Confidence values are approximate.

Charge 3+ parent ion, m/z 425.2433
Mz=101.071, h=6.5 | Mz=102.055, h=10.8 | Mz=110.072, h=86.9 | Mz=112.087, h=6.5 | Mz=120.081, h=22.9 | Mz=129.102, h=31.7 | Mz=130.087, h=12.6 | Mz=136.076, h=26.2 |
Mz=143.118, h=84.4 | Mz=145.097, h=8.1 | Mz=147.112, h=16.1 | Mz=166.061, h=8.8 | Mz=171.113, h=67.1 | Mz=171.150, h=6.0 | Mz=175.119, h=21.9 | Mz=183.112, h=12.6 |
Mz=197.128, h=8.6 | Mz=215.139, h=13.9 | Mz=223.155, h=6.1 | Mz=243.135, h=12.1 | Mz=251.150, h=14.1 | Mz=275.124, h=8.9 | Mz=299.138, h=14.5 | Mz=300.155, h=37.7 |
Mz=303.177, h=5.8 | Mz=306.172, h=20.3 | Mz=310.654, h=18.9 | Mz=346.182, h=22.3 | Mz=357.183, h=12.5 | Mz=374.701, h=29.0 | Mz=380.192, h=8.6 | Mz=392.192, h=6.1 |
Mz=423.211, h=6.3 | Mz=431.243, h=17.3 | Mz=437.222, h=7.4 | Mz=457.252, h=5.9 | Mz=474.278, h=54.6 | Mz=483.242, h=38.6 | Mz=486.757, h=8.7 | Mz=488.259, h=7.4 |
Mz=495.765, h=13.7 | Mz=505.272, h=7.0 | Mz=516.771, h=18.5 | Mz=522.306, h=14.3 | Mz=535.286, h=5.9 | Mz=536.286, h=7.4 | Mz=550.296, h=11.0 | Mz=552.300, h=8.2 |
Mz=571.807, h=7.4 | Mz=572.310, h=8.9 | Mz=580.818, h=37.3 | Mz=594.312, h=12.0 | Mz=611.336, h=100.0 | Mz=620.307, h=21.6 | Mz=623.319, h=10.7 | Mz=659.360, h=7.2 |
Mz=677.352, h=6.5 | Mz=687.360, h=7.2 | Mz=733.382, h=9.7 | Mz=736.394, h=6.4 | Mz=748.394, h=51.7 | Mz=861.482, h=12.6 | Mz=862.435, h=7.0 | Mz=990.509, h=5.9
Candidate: IGLEIHHGNRK [0.99]
Modified residues: none; Error: +2.3 ppm; Intensity explained: 66%; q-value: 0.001; Precursor neutral mass: 1272.708 Da; Cleavage: one end was not made by the enzyme; Order not fixed by the main ion series: G8-R10
Annotated peaks: 102.055 [imm. E], 110.072 [imm. H], 112.087 [imm. R-NH3], 129.102 [y1-H2O], 130.087 [y1-NH3], 143.118 [a2], 147.112 [y1], 171.113 [b2], 215.139 [internal LE-CO], 223.155 [internal IH-CO], 243.135 [internal LE], 251.150 [internal IH], 275.124 [internal HH], 300.155 [internal GLE], 306.172 [y5++], 374.701 [y6++], 380.192 [internal EIH], 431.243 [y7++], 457.252 [y4-NH3], 474.278 [y4], 486.757 [y8-H2O++], 495.765 [y8++], 552.300 [y9++], 571.807 [y10-H2O++], 572.310 [y10-NH3++], 580.818 [y10++], 594.312 [y5-NH3], 611.336 [y5], 748.394 [y6], 861.482 [y7]

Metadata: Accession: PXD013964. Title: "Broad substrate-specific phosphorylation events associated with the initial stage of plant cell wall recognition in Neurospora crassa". Species of origin: Neurospora crassa. Sample conditions: strain: FGSC 2489; genotype: wild type; medium: Vogel's salts, pre-grown on 2% sucrose; treatment: glucomannodextrins; dose: 2 mM; time: 2 minute. Peptides were produced with trypsin as the protease. The peptides were measured on Q Exactive.